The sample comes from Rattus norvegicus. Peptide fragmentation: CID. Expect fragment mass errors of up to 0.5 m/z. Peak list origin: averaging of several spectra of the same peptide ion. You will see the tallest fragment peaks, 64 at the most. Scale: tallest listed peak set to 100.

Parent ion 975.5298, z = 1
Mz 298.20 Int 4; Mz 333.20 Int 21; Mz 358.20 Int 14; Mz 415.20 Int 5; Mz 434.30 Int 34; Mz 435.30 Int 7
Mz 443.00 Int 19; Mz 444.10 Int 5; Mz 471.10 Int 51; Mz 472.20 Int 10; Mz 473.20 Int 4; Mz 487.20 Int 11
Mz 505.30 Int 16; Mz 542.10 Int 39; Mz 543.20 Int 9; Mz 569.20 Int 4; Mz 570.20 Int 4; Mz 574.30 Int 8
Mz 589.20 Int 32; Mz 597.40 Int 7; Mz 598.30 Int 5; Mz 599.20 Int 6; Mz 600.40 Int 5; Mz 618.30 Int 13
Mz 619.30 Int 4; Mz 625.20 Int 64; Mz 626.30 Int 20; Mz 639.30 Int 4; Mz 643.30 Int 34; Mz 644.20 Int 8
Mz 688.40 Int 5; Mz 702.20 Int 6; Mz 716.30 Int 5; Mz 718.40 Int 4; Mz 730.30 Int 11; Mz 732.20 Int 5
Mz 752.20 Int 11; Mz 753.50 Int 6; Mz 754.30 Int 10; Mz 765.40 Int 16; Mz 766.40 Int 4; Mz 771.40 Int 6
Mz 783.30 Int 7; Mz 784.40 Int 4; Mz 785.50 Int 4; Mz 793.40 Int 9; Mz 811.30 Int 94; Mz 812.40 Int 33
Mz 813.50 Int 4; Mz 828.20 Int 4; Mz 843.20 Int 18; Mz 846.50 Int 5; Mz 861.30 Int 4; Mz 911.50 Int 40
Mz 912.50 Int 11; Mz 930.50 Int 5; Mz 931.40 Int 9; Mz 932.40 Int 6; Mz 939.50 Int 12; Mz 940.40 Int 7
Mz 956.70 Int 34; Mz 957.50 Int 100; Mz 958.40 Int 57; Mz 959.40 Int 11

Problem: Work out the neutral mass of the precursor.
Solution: With 1.00728 as the proton mass, (m/z − 1.00728) × 1 = 974.523 Da.

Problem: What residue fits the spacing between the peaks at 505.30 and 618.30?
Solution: Gap: 113.00 | Match: leucine or isoleucine (L/I) | Residue mass: 113.08

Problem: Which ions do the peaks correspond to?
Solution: 333.20 -> y2 | 434.30 -> y3 | 505.30 -> y4 | 618.30 -> y5 | 765.40 -> y6 | 358.20 -> b3 | 471.10 -> b4 | 643.30 -> b6 | 487.20 -> y4-H2O | 625.20 -> b6-H2O | 811.30 -> b7-H2O | 957.50 -> p-H2O | 435.30 -> y3 isotope | 472.20 -> b4 isotope | 619.30 -> y5 isotope | 626.30 -> b6-H2O isotope | 644.20 -> b6 isotope | 766.40 -> y6 isotope | 812.40 -> b7-H2O isotope

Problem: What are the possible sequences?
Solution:
1) Q(pyro)VFLATWK - confident, 99%

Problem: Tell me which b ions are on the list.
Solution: b3, b4 and b6.

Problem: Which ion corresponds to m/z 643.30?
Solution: Identity of m/z 643.30: b6 - the first 6 residues (QVFLAT), charge 1+.

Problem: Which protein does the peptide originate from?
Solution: AP-2 complex subunit beta (Ap2b1, P62944), residues 835 to 842.